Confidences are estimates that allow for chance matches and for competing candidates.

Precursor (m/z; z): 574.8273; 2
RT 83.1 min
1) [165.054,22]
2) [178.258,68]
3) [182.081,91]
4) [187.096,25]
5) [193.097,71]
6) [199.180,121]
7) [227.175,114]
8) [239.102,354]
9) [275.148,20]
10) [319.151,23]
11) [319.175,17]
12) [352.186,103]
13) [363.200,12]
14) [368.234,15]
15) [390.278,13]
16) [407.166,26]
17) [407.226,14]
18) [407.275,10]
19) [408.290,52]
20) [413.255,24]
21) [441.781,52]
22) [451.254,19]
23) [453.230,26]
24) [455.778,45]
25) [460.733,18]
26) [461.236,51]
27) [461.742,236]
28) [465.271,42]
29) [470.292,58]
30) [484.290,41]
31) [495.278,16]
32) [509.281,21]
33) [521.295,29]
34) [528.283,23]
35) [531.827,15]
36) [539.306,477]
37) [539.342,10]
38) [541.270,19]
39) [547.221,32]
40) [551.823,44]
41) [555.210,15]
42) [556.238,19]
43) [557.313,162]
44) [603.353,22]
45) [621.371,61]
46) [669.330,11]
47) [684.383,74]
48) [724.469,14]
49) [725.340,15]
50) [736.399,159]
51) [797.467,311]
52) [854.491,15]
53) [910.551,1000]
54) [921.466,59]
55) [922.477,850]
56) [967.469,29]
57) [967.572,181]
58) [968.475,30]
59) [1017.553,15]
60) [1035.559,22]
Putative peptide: LLWDRILGY, probability 0.99
Chemical formula: C56H85N13O13 | Mass error: +0.9 ppm | Bond coverage: 8 of 8 | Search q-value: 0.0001 | Taxon: Homo sapiens | Precursor neutral mass: 1147.640 Da
Marked peaks:
182.081  y1
239.102  y2
352.186  y3
465.271  y4
621.371  y5
736.399  y6
922.477  y7
461.742  y7(2+)
1035.559  y8
227.175  b2
413.255  b3
528.283  b4
684.383  b5
797.467  b6
910.551  b7
455.778  b7(2+)
967.572  b8
484.290  b8(2+)
453.230  y7-NH3(2+)
1017.553  y8-H2O
509.281  y8-H2O(2+)
199.180  a2

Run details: Origin (species): Homo sapiens. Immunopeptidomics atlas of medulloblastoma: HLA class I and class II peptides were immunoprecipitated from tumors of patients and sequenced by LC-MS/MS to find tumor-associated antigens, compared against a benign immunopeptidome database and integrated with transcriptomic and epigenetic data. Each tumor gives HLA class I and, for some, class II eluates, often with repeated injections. The sample: material: brain tumor tissue; clinical group: medulloblastoma; extract: HLA class I immunoprecipitation (W6/32). Peptides analyzed as is, no protease digest. Mass spectrometer Orbitrap Fusion Lumos, fragmentation CID.